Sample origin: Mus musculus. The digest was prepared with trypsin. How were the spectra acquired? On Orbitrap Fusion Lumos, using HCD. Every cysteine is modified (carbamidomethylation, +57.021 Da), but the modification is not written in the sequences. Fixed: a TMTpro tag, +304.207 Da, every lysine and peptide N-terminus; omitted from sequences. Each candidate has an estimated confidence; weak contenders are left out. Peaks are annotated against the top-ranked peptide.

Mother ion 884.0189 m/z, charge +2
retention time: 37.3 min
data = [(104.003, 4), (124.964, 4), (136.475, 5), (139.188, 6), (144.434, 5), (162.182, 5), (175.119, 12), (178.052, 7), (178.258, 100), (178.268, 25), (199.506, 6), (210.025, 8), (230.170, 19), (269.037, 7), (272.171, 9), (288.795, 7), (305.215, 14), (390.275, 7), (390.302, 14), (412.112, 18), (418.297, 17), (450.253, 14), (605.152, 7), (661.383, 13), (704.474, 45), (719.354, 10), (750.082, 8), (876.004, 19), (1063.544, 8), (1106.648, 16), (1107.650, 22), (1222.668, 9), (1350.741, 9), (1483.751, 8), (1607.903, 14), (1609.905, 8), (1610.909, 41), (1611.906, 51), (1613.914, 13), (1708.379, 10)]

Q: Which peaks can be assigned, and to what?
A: 175.119 is y1; 272.171 is y2; 704.474 is y3; 1106.648 is y7; 418.297 is b1; 661.383 is b3; 390.302 is a1; 305.215 is whole tag

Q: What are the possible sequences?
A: IQDSLSDKPR
Estimated probability: 0.99
Alternative assignments: none

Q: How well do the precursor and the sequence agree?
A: The calculated value is m/z 884.0164, and the resulting error is +2.8 ppm.

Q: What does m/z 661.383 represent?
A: m/z 661.383 is identified as b3, representing the first 3 residues (IQD), charge 1+.

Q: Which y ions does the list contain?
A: y1, y2, y3 and y7.